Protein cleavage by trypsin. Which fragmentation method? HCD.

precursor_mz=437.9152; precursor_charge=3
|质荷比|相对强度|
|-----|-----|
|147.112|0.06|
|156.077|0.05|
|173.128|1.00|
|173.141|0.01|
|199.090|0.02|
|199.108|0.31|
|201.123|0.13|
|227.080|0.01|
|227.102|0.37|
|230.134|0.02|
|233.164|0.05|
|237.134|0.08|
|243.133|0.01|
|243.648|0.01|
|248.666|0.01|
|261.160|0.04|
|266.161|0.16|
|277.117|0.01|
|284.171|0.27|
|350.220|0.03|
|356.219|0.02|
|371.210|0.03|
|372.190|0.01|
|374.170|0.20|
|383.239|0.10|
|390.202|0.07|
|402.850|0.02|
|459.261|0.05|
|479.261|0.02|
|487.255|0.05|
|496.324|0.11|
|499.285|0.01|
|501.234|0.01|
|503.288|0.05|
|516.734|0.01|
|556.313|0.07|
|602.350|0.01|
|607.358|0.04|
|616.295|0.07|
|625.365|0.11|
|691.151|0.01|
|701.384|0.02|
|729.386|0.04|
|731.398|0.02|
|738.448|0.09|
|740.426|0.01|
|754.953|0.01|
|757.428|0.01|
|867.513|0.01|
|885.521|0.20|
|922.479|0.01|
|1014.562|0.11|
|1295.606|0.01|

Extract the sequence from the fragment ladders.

The 3+ precursor ion, m/z 437.9152, has neutral mass 1310.724 Da.

y ladder from the C-terminus, baseline water + proton = 19.018:
y1 147.112: +128.094 = K
y2 284.171: +137.059 = H
y3 383.239: +99.068 = V
y4 496.324: +113.085 = L/I
y5 625.365: +129.041 = E
y6 738.448: +113.083 = L/I
y7 885.521: +147.073 = F
y8 1014.562: +129.041 = E
Mass difference, last y ion to MH+: 297.17 = a gap of unknown composition

Together the steps give (297.17 Da)EFLELVHK, with each open stretch written as its mass. Read L as L or I.

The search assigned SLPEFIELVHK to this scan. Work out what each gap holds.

297.17: SLP, 297.169 by calculation
Whole peptide: calculated 1310.723 Da, measured 1310.724.

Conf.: 0.99
Interpreted peaks: y(1) = 147.112, a(2) = 173.128, internal-PE-28 = 199.108, b(2) = 201.123, internal-PE = 227.102, internal-FI-28 = 233.164, internal-VH = 237.134, internal-IE = 243.133, y(4)^2 = 248.666, internal-FI = 261.160, y(2)-18 = 266.161, internal-EF = 277.117, y(2) = 284.171, internal-LVH = 350.220, internal-IEL = 356.219, y(9)^3 = 371.210, internal-EFI-18 = 372.190, internal-PEF = 374.170, y(3) = 383.239, internal-EFI = 390.202, internal-ELVH = 479.261, internal-LPEF = 487.255, y(4) = 496.324, internal-FIEL = 503.288, y(9)^2 = 556.313, y(5)-18 = 607.358, internal-PEFIE = 616.295, y(5) = 625.365, internal-PEFIEL = 729.386, y(6) = 738.448, y(7)-18 = 867.513, y(7) = 885.521, y(8) = 1014.562